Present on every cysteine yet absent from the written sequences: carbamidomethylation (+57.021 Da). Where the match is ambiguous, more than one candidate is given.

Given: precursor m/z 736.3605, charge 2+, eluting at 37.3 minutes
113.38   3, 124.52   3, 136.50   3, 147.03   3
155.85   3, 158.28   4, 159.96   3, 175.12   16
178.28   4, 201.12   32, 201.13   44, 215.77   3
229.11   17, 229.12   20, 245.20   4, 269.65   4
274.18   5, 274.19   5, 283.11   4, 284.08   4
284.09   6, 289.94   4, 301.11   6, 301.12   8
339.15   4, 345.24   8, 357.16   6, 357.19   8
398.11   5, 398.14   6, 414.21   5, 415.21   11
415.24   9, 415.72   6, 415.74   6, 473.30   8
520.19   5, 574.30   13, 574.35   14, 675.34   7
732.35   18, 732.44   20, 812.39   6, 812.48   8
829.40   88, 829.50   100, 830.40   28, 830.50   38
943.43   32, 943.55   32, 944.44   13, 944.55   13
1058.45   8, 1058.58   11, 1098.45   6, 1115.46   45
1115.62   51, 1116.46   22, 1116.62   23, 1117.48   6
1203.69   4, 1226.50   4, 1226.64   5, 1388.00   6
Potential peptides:
* DLQGDNPGTTQAVR, near certain
Modified residues: none | Formula: C59H98N20O24 | Calculated monoisotopic mass: 1470.7063 Da | Bonds covered: 12 of 13 | Stretches of unproven order: D1-L2
Fragment ions:
113.38   3 ?, 124.52   3 ?, 136.50   3 ?, 147.03   3 ?
155.85   3 ?, 158.28   4 ?, 159.96   3 ?, 175.12   16 y1
178.28   4 ?, 201.12   32 ?, 201.13   44 a2, 215.77   3 ?
229.11   17 ?, 229.12   20 b2, 245.20   4 ?, 269.65   4 ?
274.18   5 ?, 274.19   5 y2, 283.11   4 ?, 284.08   4 ?
284.09   6 ?, 289.94   4 ?, 301.11   6 ?, 301.12   8 ?
339.15   4 b3-H2O, 345.24   8 y3, 357.16   6 ?, 357.19   8 b3
398.11   5 ?, 398.14   6 ?, 414.21   5 b4, 415.21   11 y8++
415.24   9 ?, 415.72   6 ?, 415.74   6 ?, 473.30   8 y4
520.19   5 ?, 574.30   13 ?, 574.35   14 y5, 675.34   7 y6
732.35   18 ?, 732.44   20 y7, 812.39   6 ?, 812.48   8 y8-NH3
829.40   88 ?, 829.50   100 y8, 830.40   28 y8 iso1, 830.50   38 ?
943.43   32 y9, 943.55   32 ?, 944.44   13 ?, 944.55   13 ?
1058.45   8 ?, 1058.58   11 y10, 1098.45   6 y11-NH3, 1115.46   45 ?
1115.62   51 y11, 1116.46   22 y11 iso1, 1116.62   23 ?, 1117.48   6 ?
1203.69   4 ?, 1226.50   4 ?, 1226.64   5 y12-NH3, 1388.00   6 ?

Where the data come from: The digestion used trypsin. The measurements were made on Orbitrap Fusion Lumos. Fragments were measured at unit resolution, so match them within 0.5 m/z.